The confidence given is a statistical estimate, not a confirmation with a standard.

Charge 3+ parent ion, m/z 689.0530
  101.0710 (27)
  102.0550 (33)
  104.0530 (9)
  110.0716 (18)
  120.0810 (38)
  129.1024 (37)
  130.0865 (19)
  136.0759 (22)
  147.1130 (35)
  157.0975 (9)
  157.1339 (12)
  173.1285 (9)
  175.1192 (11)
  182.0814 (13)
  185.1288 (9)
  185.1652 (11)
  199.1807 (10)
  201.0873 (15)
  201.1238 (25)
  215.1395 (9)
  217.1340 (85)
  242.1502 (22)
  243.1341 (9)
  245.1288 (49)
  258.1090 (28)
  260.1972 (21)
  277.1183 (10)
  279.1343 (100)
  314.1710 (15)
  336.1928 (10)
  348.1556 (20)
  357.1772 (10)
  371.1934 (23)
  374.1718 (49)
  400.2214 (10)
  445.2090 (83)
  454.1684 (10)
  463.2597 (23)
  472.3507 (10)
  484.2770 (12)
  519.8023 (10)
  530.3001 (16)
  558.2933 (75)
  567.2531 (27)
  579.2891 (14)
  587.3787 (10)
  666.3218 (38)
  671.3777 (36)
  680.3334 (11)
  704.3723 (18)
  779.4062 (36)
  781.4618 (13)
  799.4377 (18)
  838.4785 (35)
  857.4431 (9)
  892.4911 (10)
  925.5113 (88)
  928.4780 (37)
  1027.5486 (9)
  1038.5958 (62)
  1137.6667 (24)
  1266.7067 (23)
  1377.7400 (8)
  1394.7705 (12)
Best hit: PFEAIIQEVISGGHDLVLK
Posterior probability: 0.99
Modifications: none
Elemental formula: C95H153N23O28
Calculated mass: 2064.1255 Da
Precursor mass error: +5.6 ppm
Backbone bonds with an ion: 15 of 18
Precursor neutral mass: 2064.137 Da
Order taken from the database: P1-F2, G13-H14, L16-V17
Fragment matches: 147.1130 y1, 260.1972 y2, 472.3507 y4, 587.3787 y5, 781.4618 y7, 838.4785 y8, 925.5113 y9, 463.2597 y9^2+, 1038.5958 y10, 519.8023 y10^2+, 1137.6667 y11, 1266.7067 y12, 1394.7705 y13, 245.1288 b2, 374.1718 b3, 445.2090 b4, 558.2933 b5, 671.3777 b6, 799.4377 b7, 928.4780 b8, 1027.5486 b9, 129.1024 y1-H2O, 130.0865 y1-NH3, 1377.7400 y13-NH3, 217.1340 a2, 530.3001 a5, 157.1339 AI-CO internal, 173.1285 IS-CO internal, 185.1288 AI internal, 201.0873 EA internal, 201.1238 IS internal, 242.1502 IQ internal, 258.1090 QE internal, 277.1183 FE internal, 314.1710 EAI internal, 348.1556 FEA internal, 357.1772 QEV internal, 371.1934 IQE internal, 484.2770 IIQE internal, 101.0710 immonium Q, 102.0550 immonium E, 110.0716 immonium H, 120.0810 immonium F

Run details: The digestion used trypsin. For these spectra the fragmentation method was HCD.